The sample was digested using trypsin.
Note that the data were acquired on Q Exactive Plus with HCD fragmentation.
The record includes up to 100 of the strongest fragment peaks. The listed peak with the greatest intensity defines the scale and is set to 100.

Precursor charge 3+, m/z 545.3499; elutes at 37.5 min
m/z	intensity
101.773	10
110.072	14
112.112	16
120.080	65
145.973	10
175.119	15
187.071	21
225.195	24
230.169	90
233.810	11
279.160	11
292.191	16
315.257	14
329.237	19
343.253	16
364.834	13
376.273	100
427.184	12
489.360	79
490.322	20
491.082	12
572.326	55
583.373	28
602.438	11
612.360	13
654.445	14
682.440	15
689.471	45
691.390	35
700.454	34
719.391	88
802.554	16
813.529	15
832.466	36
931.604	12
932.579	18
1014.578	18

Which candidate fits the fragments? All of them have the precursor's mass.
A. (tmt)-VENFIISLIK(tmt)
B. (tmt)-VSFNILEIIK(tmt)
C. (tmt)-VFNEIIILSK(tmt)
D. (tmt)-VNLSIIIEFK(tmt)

A: (tmt)-VENFIISLIK(tmt).

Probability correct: 99%
Labelled peaks:
376.273,y1
489.360,y2
602.438,y3
689.471,y4
802.554,y5
329.237,b1
572.326,b3
719.391,b4
832.466,b5
1014.578,b7-H2O
691.390,a4
120.080,F immonium
230.169,tag ion